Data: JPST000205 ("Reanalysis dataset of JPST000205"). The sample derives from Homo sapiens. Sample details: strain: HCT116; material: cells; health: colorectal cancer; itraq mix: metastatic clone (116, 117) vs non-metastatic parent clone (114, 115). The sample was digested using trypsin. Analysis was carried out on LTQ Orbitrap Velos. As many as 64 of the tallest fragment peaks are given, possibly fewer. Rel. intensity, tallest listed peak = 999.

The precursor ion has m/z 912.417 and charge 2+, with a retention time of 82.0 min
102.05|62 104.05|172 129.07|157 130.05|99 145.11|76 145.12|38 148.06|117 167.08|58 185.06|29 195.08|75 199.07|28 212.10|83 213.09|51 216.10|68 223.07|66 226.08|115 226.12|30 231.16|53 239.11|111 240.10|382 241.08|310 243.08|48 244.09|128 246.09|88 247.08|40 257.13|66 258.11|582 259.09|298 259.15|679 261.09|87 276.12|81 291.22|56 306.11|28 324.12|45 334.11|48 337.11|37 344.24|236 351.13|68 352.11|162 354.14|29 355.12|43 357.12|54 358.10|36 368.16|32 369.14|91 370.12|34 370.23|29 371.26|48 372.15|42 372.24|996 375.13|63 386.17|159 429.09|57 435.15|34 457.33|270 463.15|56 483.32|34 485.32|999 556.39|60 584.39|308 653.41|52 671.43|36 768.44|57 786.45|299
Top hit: (itraq4)-NILVSDMEMNEQQE (secure)
Modified residues: an iTRAQ 4-plex tag on the N-terminus; Elemental formula: C71[13C]3H122N19[15N]O29S2; Explained intensity: 74%; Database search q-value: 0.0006; Source protein: C-type mannose receptor 2 (MRC2, Q9UBG0); Taxon: Homo sapiens; Observed mass: 1822.819 Da
Fragment assignments:
| m/z | ion |
|---|---|
| 148.06 | y1 |
| 276.12 | y2 |
| 259.15 | b1 |
| 372.24 | b2 |
| 485.32 | b3 |
| 584.39 | b4 |
| 671.43 | b5 |
| 786.45 | b6 |
| 130.05 | y1-H2O |
| 258.11 | y2-H2O |
| 259.09 | y2-NH3 |
| 386.17 | y3-H2O |
| 653.41 | b5-H2O |
| 768.44 | b6-H2O |
| 231.16 | a1 |
| 344.24 | a2 |
| 457.33 | a3 |
| 556.39 | a4 |
| 216.10 | NE-CO internal |
| 226.08 | NE-H2O internal |
| 243.08 | ME-H2O internal |
| 244.09 | NE internal |
| 246.09 | MN internal |
| 247.08 | DM internal |
| 257.13 | QQ internal |
| 261.09 | ME internal |
| 334.11 | SDM internal |
| 354.14 | NEQ-H2O internal |
| 357.12 | EMN-H2O internal |
| 372.15 | NEQ internal |
| 375.13 | EMN internal |
| 463.15 | SDME internal |
| 102.05 | imm E |
| 104.05 | imm M |